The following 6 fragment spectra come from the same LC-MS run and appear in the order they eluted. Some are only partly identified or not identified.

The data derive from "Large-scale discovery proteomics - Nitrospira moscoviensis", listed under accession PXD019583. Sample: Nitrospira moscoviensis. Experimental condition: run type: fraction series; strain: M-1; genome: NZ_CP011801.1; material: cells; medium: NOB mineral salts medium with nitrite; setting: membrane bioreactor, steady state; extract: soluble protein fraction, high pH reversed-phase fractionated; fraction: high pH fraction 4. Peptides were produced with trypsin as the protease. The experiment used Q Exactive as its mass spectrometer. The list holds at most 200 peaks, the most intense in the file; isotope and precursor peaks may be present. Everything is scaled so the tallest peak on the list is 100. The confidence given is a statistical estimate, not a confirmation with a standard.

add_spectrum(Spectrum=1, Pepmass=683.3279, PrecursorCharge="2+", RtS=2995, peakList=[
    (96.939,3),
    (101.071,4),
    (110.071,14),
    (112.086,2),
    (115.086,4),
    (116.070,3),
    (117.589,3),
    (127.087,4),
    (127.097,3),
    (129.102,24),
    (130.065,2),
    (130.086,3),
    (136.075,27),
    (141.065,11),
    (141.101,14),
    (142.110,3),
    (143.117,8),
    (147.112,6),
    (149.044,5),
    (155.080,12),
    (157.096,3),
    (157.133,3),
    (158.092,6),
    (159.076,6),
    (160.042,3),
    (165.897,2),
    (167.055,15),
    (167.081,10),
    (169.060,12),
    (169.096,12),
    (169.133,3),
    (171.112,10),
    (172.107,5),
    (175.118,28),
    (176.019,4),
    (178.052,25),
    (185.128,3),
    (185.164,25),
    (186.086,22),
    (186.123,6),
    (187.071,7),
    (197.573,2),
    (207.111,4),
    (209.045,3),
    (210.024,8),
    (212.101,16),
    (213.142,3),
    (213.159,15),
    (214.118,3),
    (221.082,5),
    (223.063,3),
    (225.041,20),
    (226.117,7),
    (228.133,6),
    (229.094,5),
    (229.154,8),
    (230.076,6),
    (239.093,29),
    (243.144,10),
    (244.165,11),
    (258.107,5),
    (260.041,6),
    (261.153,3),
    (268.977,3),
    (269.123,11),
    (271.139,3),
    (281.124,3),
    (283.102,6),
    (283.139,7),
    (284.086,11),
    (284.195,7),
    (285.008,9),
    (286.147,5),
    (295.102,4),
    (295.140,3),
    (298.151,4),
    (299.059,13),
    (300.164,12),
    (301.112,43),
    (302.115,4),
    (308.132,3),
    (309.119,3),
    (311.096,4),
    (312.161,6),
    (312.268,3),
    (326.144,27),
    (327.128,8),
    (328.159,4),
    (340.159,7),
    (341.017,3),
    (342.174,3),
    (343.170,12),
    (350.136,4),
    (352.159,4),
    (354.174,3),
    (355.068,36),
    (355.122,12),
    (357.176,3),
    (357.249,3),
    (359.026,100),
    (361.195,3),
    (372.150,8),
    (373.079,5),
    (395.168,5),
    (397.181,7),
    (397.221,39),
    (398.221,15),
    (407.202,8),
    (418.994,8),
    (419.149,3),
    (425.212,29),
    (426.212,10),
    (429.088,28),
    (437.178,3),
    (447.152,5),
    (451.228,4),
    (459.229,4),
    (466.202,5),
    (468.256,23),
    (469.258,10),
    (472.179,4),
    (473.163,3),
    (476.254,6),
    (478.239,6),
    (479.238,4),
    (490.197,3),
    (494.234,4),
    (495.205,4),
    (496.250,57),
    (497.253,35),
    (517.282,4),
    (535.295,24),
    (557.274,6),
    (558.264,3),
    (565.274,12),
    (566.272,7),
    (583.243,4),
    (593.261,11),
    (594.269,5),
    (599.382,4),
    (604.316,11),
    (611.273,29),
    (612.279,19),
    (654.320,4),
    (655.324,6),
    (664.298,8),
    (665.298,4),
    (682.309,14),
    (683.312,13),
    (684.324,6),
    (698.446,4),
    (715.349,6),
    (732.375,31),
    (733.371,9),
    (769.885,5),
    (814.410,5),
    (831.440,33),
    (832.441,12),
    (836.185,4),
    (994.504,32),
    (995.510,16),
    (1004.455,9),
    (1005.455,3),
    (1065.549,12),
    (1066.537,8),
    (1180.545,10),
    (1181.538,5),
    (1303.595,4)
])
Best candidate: ANDAYVQQW(ox)VR
Chance of being right: 75%
Close rivals: none in contention
Fragment ions:
301.112	b3
831.440	y6
994.504	y7
732.375	y5
175.118	y1
136.075	imm. Y
186.086	b2
995.510	y7 iso1
1065.549	y8
832.441	y6 iso1
355.122	b4-NH3
169.060	b2-NH3
604.316	y4
284.086	b3-NH3
372.150	b4
476.254	y3
715.349	y5-NH3
158.092	a2
283.102	b3-H2O
814.410	y6-NH3
302.115	b3 iso1
459.229	y3-NH3
101.071	imm. Q
558.264	VQQW(ox) internal
112.086	imm. R-NH3

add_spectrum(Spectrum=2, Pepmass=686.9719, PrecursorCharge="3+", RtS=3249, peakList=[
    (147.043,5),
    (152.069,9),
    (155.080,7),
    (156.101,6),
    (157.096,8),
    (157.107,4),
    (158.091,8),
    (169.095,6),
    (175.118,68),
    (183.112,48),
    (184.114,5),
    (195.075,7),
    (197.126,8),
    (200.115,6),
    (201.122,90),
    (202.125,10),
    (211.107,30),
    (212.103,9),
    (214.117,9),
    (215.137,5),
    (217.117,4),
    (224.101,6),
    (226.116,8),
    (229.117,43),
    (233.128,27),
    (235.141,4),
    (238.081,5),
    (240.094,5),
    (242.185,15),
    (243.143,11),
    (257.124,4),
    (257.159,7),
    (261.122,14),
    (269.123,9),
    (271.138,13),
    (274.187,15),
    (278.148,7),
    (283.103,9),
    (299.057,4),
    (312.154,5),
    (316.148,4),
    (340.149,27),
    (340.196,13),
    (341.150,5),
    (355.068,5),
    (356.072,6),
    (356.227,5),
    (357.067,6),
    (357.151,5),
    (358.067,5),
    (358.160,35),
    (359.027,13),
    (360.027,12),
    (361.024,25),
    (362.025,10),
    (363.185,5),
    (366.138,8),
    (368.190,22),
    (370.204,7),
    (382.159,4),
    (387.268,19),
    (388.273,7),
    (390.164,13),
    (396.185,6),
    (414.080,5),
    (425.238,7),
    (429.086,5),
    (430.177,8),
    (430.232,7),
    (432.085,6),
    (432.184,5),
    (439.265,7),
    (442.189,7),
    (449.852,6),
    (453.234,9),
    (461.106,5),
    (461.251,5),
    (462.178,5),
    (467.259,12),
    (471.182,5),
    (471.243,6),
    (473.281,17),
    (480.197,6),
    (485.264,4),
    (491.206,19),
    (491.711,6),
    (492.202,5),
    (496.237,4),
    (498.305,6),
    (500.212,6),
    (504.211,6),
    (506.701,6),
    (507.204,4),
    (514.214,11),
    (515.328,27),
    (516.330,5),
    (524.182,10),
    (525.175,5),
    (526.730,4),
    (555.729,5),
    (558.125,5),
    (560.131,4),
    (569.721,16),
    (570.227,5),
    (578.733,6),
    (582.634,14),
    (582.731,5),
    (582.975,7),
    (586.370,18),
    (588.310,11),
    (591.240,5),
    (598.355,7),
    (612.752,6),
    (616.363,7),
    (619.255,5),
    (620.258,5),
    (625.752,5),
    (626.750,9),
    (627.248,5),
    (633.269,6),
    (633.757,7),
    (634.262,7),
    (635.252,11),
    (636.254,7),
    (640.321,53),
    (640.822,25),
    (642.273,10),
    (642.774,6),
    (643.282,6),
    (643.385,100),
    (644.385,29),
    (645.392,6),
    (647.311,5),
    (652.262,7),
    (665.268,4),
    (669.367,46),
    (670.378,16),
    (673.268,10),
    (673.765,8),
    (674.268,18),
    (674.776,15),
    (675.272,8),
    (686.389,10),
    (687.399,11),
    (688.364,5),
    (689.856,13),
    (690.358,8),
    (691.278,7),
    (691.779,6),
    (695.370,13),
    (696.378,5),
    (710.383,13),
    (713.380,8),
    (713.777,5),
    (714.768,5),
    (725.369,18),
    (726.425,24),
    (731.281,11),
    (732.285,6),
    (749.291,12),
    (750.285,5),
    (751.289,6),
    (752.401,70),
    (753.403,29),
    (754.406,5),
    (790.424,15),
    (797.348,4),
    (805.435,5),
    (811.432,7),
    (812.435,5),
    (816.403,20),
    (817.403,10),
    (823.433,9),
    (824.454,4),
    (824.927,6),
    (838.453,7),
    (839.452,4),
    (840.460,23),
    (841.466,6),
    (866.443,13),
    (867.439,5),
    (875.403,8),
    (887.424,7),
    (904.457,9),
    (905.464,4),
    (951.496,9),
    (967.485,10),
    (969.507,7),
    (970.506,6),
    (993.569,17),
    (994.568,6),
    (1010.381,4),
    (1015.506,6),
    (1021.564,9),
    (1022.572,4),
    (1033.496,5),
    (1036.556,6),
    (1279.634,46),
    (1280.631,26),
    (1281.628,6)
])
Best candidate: EVELKNPYENM(ox)GAQLVR, carrying an iron(III) ion in place of three protons (+52.911 Da) at an undetermined site
Chance of being right: 90%
Close rivals: none in contention
Fragment ions:
643.385	y6
201.122	a2
175.118	y1
229.117	b2
211.107	b2-H2O
644.385	y6 iso1
515.328	y4
726.425	y7-CH4SO
840.460	y8-CH4SO
816.403	y14-NH3^2
387.268	y3
586.370	y5
569.721	b9-NH3^2
274.187	y2
790.424	y7
340.196	KNP internal
390.164	PYE internal
635.252	b10^2
202.125	a2 iso1
904.457	y8
626.750	b10-NH3^2
158.091	y1-NH3
257.159	y2-NH3
969.507	y9-CH4SO
370.204	GAQL internal
887.424	y8-NH3
652.262	b5
388.273	y3 iso1
645.392	y6 iso2
504.211	NPYE internal
841.466	y8-CH4SO iso1
970.506	y9-CH4SO iso1
498.305	y4-NH3
1015.506	y9-H2O
824.927	y14^2
1033.496	y9
516.330	y4 iso1
647.311	y11^2
627.248	b10-NH3^2 iso1
356.227	LKN internal
570.227	b9-NH3^2 iso1
157.107	y1-H2O
905.464	y8 iso1
257.124	GAQ internal

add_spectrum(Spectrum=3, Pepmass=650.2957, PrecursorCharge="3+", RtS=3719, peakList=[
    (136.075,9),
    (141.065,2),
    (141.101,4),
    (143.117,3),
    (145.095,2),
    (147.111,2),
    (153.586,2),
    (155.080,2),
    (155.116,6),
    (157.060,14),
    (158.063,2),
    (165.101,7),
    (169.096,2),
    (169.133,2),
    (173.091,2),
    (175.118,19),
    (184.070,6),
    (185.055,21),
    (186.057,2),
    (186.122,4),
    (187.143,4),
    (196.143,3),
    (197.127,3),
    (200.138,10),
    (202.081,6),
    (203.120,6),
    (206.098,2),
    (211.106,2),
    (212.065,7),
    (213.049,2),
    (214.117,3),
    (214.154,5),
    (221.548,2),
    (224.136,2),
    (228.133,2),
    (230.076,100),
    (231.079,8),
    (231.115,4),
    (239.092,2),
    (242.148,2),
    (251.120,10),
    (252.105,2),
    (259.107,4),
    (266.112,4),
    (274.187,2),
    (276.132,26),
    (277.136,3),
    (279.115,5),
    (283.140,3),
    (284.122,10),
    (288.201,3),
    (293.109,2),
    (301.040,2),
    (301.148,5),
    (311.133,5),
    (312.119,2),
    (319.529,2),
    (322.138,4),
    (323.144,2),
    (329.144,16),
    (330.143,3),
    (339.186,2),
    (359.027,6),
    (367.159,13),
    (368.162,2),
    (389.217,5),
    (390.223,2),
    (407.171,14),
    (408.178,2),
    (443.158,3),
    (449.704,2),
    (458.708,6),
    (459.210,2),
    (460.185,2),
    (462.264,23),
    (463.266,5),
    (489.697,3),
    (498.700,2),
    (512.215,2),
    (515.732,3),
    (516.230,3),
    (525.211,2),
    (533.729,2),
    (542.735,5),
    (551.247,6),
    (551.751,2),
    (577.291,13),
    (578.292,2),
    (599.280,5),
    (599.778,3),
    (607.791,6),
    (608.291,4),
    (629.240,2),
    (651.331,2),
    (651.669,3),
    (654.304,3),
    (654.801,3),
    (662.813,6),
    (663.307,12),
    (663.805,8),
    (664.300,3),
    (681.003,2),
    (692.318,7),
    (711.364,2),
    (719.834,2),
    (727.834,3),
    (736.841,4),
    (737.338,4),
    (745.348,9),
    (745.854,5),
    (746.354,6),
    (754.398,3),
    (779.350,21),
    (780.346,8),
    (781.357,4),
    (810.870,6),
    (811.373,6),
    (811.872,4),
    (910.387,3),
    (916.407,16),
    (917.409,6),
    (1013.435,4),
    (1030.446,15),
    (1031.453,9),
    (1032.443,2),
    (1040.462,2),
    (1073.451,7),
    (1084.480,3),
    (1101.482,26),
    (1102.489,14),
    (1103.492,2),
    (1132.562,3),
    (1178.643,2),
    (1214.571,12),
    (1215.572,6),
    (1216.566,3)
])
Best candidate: NN(deam)VMFQIANHSDDSTVR
Chance of being right: 60%
Close rivals: N(deam)NVMFQIANHSDDSTVR (confidence 40%)
Localization is not certain.
Fragment ions (first sequence):
230.076	b2
1101.482	y10
276.132	FQ internal
462.264	y4
779.350	y7
175.118	y1
329.144	b3
916.407	y8
1030.446	y9
407.171	MFQ internal
1102.489	y10 iso1
577.291	y5
663.307	y12-NH3^2
1214.571	y11
251.120	MF-CO internal
1031.453	y9 iso1
745.348	y13^2
780.346	y7 iso1
231.079	b2 iso1
663.805	y12-NH3^2 iso1
212.065	b2-H2O
692.318	y6
662.813	y12-H2O^2
458.708	y8^2
607.791	y11^2
1215.572	y11 iso1
202.081	a2
551.247	y10^2
203.120	VM-CO internal
810.870	y14^2
811.373	y14^2 iso1
746.354	y13^2 iso2
917.409	y8 iso1
542.735	y10-NH3^2
463.266	y4 iso1
301.148	a3
214.154	QI-CO internal
389.217	FQI internal
279.115	MF internal
745.854	y13^2 iso1
311.133	b3-H2O
599.280	y11-NH3^2
736.841	y13-NH3^2
231.115	VM internal
608.291	y11^2 iso1
811.872	y14^2 iso2
737.338	y13-NH3^2 iso1
1216.566	y11 iso2
515.732	y9^2
277.136	FQ internal iso1
516.230	y9^2 iso1
599.778	y11-NH3^2 iso1
443.158	b4-NH3
578.292	y5 iso1
323.144	ANH internal
449.704	y8-H2O^2
460.185	b4
408.178	MFQ internal iso1
551.751	y10^2 iso1
242.148	QI internal
459.210	y8^2 iso1
1103.492	y10 iso2
312.119	b3-NH3
213.049	b2-NH3
274.187	y2
390.223	FQI internal iso1

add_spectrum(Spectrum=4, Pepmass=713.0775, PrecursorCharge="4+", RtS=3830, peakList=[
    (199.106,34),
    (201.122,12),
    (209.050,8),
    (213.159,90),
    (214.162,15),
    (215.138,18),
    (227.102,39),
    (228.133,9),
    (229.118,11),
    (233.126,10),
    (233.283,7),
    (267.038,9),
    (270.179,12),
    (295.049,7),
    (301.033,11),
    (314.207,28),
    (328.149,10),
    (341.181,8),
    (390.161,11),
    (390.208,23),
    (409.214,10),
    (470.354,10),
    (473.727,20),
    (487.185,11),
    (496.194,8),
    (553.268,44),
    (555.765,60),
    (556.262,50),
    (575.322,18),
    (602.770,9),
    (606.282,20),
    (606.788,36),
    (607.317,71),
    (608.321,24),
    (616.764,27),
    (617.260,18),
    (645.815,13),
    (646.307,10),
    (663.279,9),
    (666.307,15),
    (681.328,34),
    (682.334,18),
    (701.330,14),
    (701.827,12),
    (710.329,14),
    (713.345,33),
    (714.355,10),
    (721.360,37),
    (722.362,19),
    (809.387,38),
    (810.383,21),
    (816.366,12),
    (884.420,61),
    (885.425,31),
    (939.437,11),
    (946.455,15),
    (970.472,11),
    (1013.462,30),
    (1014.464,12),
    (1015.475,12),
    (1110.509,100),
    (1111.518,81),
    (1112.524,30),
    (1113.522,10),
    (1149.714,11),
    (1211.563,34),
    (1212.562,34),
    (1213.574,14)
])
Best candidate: TLNHGDDISLQVVEATTAHQQYGTGR with a calcium ion in place of two protons (+37.947 Da); the site is not settled
Chance of being right: 40%
Close rivals: none in contention
Fragment ions:
553.268	y5
809.387	y7
681.328	y6
314.207	ISL internal
616.764	b11^2
390.208	y4
810.383	y7 iso1
473.727	y8^2
617.260	b11^2 iso1
682.334	y6 iso1
215.138	b2
666.307	b12^2
946.455	y8
701.330	y13-H2O^2
710.329	y13^2
645.815	y12^2
701.827	y13-H2O^2 iso1
487.185	b9-H2O^2
496.194	b9^2

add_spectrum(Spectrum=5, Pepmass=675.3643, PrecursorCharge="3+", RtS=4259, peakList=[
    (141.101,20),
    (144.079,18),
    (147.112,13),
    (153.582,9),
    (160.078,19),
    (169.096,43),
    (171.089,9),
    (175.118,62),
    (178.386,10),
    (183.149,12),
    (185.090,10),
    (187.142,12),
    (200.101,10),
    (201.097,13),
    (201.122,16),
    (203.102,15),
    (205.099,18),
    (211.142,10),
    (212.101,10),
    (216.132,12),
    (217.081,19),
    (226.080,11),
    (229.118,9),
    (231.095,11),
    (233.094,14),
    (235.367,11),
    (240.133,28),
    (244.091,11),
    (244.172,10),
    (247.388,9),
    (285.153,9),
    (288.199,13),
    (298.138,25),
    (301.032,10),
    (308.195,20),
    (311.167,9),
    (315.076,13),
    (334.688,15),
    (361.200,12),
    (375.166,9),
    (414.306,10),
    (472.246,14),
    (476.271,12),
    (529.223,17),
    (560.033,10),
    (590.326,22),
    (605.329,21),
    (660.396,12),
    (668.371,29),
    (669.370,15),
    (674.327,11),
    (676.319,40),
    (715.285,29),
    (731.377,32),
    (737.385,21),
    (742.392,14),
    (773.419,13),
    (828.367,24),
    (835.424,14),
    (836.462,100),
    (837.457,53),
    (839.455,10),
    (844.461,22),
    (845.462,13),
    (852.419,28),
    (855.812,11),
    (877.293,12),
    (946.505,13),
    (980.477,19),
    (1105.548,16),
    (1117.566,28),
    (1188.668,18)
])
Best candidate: TEPAEPPLPAALPAPVAPER at M+1
Chance of being right: 70%
Close rivals: none in contention
Fragment ions:
836.462	y8
175.118	y1
668.371	y6
240.133	PAA internal
298.138	EPA internal
605.329	PAEPPL internal
308.195	PPL internal
1188.668	y12
669.370	y6 iso1
334.688	y6^2
203.102	a2
472.246	y4
835.424	b8
361.200	y7-H2O^2
231.095	b2
839.455	y17-H2O^2

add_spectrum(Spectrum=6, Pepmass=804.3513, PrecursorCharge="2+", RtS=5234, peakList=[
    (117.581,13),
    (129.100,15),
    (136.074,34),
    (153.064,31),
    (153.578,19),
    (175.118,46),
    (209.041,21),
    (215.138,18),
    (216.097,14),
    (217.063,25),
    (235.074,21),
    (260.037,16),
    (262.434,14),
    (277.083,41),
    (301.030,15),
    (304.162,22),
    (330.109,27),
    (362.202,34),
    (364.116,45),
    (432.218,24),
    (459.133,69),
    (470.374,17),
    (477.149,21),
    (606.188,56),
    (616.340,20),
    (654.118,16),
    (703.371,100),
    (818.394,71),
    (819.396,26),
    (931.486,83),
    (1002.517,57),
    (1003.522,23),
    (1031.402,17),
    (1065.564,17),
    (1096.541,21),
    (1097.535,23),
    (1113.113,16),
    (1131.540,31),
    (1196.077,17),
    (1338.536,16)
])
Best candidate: C(pyrocam)VSM(ox)EALDSALQER
Chance of being right: 70%
Close rivals: none in contention
Fragment ions:
703.371	y6
931.486	y8
818.394	y7
459.133	b4-H2O
1002.517	y9
606.188	b5
175.118	y1
364.116	SM(ox)E internal
277.083	M(ox)E internal
1131.540	y10
330.109	b3
819.396	y7 iso1
217.063	SM(ox)-H2O internal
432.218	y3
1003.522	y9 iso1
304.162	y2
235.074	SM(ox) internal
477.149	b4
616.340	y5